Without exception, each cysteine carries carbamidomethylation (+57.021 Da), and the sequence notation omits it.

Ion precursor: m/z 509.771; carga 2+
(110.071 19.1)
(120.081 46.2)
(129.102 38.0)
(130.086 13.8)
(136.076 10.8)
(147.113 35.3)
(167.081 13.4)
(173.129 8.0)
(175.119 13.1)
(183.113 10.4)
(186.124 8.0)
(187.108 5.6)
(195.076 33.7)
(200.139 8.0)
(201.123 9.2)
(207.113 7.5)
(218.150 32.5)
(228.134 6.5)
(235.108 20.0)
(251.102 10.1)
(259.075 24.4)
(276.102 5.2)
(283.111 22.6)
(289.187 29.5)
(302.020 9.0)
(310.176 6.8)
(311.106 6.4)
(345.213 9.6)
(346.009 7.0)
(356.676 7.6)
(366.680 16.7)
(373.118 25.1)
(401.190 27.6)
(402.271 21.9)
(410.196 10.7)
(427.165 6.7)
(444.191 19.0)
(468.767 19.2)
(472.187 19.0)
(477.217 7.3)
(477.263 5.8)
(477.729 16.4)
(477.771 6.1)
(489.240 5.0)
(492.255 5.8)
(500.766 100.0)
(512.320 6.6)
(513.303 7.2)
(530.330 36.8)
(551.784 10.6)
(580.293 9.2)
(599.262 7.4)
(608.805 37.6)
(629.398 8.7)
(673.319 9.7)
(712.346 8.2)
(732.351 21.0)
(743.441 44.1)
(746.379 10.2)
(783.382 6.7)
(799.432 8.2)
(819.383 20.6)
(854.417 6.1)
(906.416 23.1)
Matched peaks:
mz,ion
147.11,y1 +K
218.15,y2 +A
289.19,y3 +A
402.27,y4 +L
530.33,y5 +Q
629.40,y6 +V
743.44,y7 +N
276.10,b2 +QM(+15.99)
129.10,y1-H2O
130.09,y1-NH3
200.14,y2-H2O
201.12,y2-NH3
513.30,y5-NH3
259.08,b2-NH3
373.12,b3-NH3
472.19,b4-NH3
599.26,b5-H2O
712.35,b6-H2O
783.38,b7-H2O
854.42,b8-H2O
477.77,p-CH4SO^2+
500.77,p-H2O^2+
228.13,int(VQ)
Match: QM(+15.99)NVQLAAK
Confidence: very high
PTMs: oxidation on M2
Elemental formula: C42H75N13O14S
Calculated monoisotopic mass: 1017.5277 Da
Intensity explained: 47%
Bond coverage: 7 of 8
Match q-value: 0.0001
Measured neutral mass: 1017.527 Da

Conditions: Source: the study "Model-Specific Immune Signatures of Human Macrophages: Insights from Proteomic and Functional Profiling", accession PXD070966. The material is from Homo sapiens. Recorded for this sample: material: PBMC-derived macrophages; treatment: IFN-gamma; dose: 10 ng/mL; time: 48 h; medium: RPMI-1640 with 5% human serum and M-CSF. enzyme=trypsin. MS/MS on Orbitrap Exploris 480, fragmentation by HCD.